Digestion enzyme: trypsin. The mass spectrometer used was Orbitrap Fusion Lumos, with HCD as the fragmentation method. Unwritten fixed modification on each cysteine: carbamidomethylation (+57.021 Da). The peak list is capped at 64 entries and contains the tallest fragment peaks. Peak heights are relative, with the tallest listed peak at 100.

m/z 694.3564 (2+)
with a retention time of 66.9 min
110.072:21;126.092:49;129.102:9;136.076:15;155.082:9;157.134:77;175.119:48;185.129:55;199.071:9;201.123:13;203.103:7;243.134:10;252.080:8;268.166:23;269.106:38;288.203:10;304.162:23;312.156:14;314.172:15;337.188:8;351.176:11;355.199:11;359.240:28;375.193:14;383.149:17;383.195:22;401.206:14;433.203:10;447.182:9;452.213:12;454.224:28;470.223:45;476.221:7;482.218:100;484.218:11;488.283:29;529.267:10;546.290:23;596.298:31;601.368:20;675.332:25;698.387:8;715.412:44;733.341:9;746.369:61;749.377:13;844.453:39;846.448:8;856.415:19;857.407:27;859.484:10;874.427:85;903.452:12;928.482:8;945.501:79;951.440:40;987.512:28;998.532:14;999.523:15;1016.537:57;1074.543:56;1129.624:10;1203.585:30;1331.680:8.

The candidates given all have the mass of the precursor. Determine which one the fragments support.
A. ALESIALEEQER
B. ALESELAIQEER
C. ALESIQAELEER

C: ALESIQAELEER.

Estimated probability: 99%
Identified fragments: y7 874.427 | a2 157.134 | y6 746.369 | y9 1074.543 | b2 185.129 | y1 175.119 | y10 1203.585 | y8 987.512 | y7-NH3 857.407 | y5 675.332 | y2 304.162 | y4 546.290 | b4-H2O 383.195 | y7-H2O 856.415 | b3 314.172 | b4 401.206 | y4-NH3 529.267 | y3 433.203